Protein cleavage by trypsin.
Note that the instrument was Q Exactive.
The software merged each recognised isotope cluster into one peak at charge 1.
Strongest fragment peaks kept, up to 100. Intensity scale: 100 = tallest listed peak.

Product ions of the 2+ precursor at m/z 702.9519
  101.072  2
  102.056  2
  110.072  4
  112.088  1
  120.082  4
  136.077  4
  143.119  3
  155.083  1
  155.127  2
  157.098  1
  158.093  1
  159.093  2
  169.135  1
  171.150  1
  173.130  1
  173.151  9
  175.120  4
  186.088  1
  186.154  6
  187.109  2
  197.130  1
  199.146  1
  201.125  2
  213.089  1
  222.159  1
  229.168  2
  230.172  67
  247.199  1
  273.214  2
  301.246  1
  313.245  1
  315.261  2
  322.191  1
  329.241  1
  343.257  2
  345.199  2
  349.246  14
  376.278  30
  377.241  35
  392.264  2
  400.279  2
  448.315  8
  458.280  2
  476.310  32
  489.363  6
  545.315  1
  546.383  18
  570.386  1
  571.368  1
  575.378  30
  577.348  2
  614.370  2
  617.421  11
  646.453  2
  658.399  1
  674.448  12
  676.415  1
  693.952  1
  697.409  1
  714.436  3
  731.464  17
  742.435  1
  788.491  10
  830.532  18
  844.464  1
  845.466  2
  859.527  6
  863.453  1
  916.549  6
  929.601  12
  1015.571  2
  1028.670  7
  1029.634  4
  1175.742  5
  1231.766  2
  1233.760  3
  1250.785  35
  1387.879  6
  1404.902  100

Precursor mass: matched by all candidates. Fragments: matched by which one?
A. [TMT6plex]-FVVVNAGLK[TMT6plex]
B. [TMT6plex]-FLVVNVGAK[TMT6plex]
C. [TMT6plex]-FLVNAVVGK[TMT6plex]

Result: A, [TMT6plex]-FVVVNAGLK[TMT6plex].

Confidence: 99%
Labelled peaks: y1+ = 376.278, y2+ = 489.363, y3+ = 546.383, y4+ = 617.421, y5+ = 731.464, y6+ = 830.532, y7+ = 929.601, y8+ = 1028.670, b1+ = 377.241, b2+ = 476.310, b3+ = 575.378, b4+ = 674.448, b5+ = 788.491, b6+ = 859.527, b7+ = 916.549, b8+ = 1029.634, y5-NH3+ = 714.436, a1+ = 349.246, a2+ = 448.315, a4+ = 646.453, precursor-H2O++ = 693.952, precursor+ = 1404.902, int. NA-CO = 158.093, int. VV-CO = 171.150, int. NA = 186.088, int. VV = 199.146, imm(F) = 120.082, cleaved tag = 230.172